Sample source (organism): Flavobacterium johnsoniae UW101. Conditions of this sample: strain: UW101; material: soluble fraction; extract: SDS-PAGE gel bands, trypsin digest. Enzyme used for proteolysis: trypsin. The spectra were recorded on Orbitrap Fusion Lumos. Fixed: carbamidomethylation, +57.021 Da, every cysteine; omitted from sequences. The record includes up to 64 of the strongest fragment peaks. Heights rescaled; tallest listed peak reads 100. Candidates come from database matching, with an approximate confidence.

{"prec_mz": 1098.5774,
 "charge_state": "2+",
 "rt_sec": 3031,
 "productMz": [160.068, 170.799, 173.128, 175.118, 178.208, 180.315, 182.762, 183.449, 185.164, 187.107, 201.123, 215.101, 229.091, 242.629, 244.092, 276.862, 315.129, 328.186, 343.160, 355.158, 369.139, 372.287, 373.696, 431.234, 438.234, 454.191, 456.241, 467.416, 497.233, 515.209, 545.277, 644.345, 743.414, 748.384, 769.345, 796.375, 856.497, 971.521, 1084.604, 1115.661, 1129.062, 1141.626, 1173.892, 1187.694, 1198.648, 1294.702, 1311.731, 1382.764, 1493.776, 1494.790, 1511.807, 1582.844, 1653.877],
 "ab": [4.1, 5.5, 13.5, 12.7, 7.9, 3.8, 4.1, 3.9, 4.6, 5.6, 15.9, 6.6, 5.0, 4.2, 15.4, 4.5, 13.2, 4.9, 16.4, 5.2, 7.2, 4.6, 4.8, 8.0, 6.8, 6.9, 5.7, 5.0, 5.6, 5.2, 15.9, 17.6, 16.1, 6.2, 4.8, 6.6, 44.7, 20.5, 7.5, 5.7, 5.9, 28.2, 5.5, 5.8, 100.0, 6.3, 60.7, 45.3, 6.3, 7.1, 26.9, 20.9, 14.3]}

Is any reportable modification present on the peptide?
No, none.

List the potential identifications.
1. SLVDQAAEALGGLDIVVNNAAR: 99%

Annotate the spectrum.
175.118 y1
431.234 y4
545.277 y5
644.345 y6
743.414 y7
856.497 y8
971.521 y9
1084.604 y10
1141.626 y11
1198.648 y12
1311.731 y13
1382.764 y14
1511.807 y15
1582.844 y16
1653.877 y17
201.123 b2
1294.702 y13-NH3
1494.790 y15-NH3
796.375 b8-H2O
173.128 a2
187.107 internal-VD-CO
215.101 internal-VD
229.091 internal-NN
244.092 internal-DQ
315.129 internal-DQA
328.186 internal-LVD
343.160 internal-VDQ
456.241 internal-LVDQ

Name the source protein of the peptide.
Uncharacterized oxidoreductase YghA (Fjoh_2643, A5FGJ3), residues 157 to 178.

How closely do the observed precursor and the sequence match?
A theoretical m/z of 1098.5846 puts the error at -6.5 ppm.